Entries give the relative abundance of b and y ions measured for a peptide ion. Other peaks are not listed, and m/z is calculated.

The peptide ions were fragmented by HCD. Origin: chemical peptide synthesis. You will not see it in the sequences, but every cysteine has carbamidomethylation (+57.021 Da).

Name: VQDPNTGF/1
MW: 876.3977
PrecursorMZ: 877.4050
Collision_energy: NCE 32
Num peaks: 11
166.086 30 y1
223.108 20 y2
228.134 110 b2
324.155 80 y3
343.161 280 b3
438.198 60 y4
535.251 999 y5
554.257 50 b5
650.278 250 y6
655.305 140 b6
712.326 80 b7

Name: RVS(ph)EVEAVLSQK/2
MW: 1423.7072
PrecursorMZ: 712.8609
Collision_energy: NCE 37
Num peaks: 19
147.113 699 y1
256.177 210 b2
275.171 290 y2
362.203 999 y3
390.668 50 b6^2+
423.175 30 b3
426.187 100 b7^2+
475.287 390 y4
475.721 40 b8^2+
552.218 40 b4
574.356 120 y5
645.393 100 y6
651.286 170 b5
774.436 40 y7
780.329 549 b6
851.366 869 b7
950.434 799 b8
1002.547 50 y9
1063.518 130 b9

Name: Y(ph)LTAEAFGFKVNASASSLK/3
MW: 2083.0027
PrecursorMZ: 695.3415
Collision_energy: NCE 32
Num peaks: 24
147.113 110 y1
260.197 60 y2
347.229 40 y3
357.121 170 b2
434.261 50 y4
458.169 230 b3
502.790 110 y10^2+
505.298 20 y5
576.325 40 y11^2+
592.330 80 y6
604.835 140 y12^2+
663.367 110 y7
678.370 300 y13^2+
713.888 390 y14^2+
777.410 250 y8
778.409 480 y15^2+
813.928 569 y16^2+
864.452 999 y17^2+
876.479 230 y9
920.994 70 y18^2+
1004.573 110 y10
1151.642 40 y11
1208.663 140 y12
1355.732 50 y13

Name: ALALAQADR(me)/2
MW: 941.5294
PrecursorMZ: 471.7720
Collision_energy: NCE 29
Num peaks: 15
185.128 639 b2
189.135 100 y1
252.132 10 y4^2+
256.166 589 b3
287.651 40 y5^2+
304.162 40 y2
344.193 40 y6^2+
369.250 60 b4
375.199 150 y3
379.711 20 y7^2+
440.287 20 b5
503.257 350 y4
574.294 999 y5
687.378 470 y6
758.416 799 y7

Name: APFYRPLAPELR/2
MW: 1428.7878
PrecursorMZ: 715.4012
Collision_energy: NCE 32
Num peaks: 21
169.097 110 b2
175.119 330 y1
288.203 999 y2
316.166 70 b3
398.240 10 y7^2+
458.756 20 b8^2+
479.229 30 b4
514.298 80 y4
557.822 60 y9^2+
571.803 20 b10^2+
585.336 50 y5
628.345 20 b11^2+
631.356 50 y10^2+
635.330 180 b5
679.883 40 y11^2+
795.472 569 y7
845.467 70 b7
916.504 150 b8
1013.557 10 b9
1142.599 689 b10
1255.683 90 b11

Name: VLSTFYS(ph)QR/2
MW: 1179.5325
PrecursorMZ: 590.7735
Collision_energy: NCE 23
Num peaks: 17
175.119 20 y1
213.160 579 b2
300.192 120 b3
303.178 50 y2
390.657 30 y5^2+
401.239 20 b4
441.181 20 y6^2+
470.176 80 y3
484.697 180 y7^2+
541.239 130 y8^2+
548.308 50 b5
633.239 150 y4
711.371 10 b6
780.308 180 y5
881.355 190 y6
968.387 999 y7
1081.471 60 y8

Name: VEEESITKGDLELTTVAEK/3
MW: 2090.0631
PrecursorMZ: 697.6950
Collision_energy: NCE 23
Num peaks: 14
229.118 437 b2
358.161 125 b3
547.309 125 y5
648.356 312 y6
665.822 375 b12^2+
702.883 125 y13^2+
722.364 62 b13^2+
759.425 125 y14^2+
761.440 250 y7
802.941 375 y15^2+
867.462 250 y16^2+
890.483 125 y8
931.983 999 y17^2+
996.505 250 y18^2+